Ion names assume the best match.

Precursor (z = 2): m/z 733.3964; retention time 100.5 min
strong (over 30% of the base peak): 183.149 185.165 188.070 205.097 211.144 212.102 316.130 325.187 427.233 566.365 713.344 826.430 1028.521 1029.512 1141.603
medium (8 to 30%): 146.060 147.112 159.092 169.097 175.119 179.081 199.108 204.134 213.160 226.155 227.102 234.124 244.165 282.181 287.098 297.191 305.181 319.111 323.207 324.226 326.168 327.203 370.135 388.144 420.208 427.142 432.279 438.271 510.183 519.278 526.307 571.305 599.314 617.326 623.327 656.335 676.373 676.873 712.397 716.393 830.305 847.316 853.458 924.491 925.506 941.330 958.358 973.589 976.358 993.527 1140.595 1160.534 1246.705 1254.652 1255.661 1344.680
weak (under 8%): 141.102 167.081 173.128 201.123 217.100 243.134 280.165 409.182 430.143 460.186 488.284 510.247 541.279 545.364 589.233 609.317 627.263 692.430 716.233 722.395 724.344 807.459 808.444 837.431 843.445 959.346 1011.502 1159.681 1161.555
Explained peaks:
- y1, 147.112
- y2, 204.134
- y3, 305.181
- y4, 420.208
- y5, 519.278
- y6, 656.335
- y9, 925.506
- y10, 1028.521
- y11, 1141.603
- y11++, 571.305
- y13++, 676.373
- b2, 212.102
- b3, 325.187
- b4, 438.271
- b5, 541.279
- a3, 297.191
- int(PII), 324.226
- int(GHVD), 409.182
- int(PIIC), 427.233
- int(PIICV), 526.307
- y13++ isotope, 676.873
Top hit: [Carbamyl]-APIICVLGHVDTGK [0.85]
PTMs: carbamylation on the N-terminus; Formula: C64H108N18O19S; Explained intensity: 25%; Cleavages seen: 11 of 13; Observed mass: 1464.778 Da

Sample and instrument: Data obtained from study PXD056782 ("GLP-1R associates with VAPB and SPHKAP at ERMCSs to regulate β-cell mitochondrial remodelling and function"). The sample was taken from Rattus norvegicus. Recorded for this sample: material: beta cell line (insulinoma cells); extract: anti-FLAG co-immunoprecipitate, on-bead tryptic digest. The digestion used trypsin. Which instrument and fragmentation? Q Exactive and HCD.